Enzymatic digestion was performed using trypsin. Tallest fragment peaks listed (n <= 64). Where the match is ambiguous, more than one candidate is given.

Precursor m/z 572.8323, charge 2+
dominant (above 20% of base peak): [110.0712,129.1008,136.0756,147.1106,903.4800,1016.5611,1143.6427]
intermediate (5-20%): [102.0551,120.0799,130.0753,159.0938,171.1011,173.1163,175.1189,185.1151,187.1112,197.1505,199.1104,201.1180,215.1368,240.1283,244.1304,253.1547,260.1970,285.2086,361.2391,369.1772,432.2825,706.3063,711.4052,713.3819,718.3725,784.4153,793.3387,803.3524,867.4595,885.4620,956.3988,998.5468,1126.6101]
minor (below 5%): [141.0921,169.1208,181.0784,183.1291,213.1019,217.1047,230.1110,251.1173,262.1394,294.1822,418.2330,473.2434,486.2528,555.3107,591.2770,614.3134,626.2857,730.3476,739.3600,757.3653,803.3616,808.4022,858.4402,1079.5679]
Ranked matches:
1. KLEDQVATLK (prob. 0.99)
Modifications: none
Error: +0.1 ppm
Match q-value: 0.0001
Precursor neutral mass: 1143.650 Da
Stretches of unproven order: E3-D4
Ions assigned:
- 147.1106: y1
- 260.1970: y2
- 361.2391: y3
- 432.2825: y4
- 903.4800: y8
- 1016.5611: y9
- 486.2528: b4
- 614.3134: b5
- 713.3819: b6
- 784.4153: b7
- 885.4620: b8
- 998.5468: b9
- 129.1008: y1-H2O
- 867.4595: b8-H2O
- 102.0551: imm E